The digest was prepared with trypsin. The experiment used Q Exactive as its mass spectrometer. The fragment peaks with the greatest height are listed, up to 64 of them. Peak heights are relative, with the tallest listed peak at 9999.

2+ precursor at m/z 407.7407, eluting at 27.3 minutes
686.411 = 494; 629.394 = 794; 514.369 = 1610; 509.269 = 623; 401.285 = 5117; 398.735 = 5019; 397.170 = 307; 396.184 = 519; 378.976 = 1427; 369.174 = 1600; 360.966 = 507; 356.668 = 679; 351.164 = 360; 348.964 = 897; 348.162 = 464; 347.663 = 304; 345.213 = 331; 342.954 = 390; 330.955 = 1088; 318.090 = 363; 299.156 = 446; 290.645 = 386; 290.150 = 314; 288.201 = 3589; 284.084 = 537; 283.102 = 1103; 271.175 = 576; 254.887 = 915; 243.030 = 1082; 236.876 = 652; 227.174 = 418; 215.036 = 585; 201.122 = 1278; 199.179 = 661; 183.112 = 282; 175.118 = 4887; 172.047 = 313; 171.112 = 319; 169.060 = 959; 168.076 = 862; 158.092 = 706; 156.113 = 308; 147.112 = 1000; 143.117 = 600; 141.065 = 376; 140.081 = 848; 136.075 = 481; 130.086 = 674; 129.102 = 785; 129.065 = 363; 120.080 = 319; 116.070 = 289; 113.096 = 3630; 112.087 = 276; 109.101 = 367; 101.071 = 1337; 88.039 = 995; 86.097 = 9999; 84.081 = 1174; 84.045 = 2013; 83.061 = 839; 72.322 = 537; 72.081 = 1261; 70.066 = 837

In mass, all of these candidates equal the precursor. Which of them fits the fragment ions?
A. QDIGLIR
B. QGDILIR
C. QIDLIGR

B.

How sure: 99%
Ion assignments:
- immonium L/I, 86.097
- y3, 401.285
- precursor-H2O(2+), 398.735
- y1, 175.118
- y2, 288.201
- immonium Q-NH3, 84.045
- y4, 514.369
- a1, 101.071
- b3-H2O, 283.102
- immonium D, 88.039
- b2-NH3, 169.060
- b2-H2O, 168.076
- y5, 629.394
- a2, 158.092
- int. IL-CO, 199.179
- b5-H2O, 509.269
- y2-NH3, 271.175
- b3-NH3, 284.084
- b4-H2O, 396.184
- y6, 686.411
- int. IL, 227.174
- b4-NH3, 397.170
- immonium R-NH3, 112.087